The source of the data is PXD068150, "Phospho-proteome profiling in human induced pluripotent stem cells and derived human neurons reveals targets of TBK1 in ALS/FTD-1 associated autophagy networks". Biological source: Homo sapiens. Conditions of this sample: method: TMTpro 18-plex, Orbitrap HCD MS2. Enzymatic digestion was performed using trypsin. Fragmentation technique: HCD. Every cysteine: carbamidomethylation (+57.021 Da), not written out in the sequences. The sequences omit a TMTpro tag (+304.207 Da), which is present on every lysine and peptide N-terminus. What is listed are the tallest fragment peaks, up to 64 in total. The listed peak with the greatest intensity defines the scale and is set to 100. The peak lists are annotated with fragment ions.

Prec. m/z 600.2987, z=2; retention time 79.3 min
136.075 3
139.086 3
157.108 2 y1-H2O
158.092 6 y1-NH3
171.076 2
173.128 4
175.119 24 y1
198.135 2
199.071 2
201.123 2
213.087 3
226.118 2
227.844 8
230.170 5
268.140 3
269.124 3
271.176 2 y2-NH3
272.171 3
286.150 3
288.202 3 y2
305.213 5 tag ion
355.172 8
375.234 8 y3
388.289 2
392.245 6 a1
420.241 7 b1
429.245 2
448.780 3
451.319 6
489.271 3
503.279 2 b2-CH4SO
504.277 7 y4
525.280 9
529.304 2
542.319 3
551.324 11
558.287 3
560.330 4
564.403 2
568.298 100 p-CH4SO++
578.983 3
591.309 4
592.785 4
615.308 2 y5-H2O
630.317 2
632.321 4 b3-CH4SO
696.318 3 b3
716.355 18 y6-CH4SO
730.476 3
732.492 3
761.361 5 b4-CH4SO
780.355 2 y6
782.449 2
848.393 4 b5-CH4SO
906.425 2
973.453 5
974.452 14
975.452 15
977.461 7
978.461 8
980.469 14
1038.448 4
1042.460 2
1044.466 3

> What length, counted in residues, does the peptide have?
Peptide length = 7 residues.

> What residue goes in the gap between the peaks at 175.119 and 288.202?
The gap is 113.083, which matches leucine or isoleucine (L/I), residue mass 113.084.

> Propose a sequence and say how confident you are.
#1 DM[+15.9949]EESIR (firm, 99%)

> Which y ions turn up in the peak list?
y1, y2, y3, y4 and y6.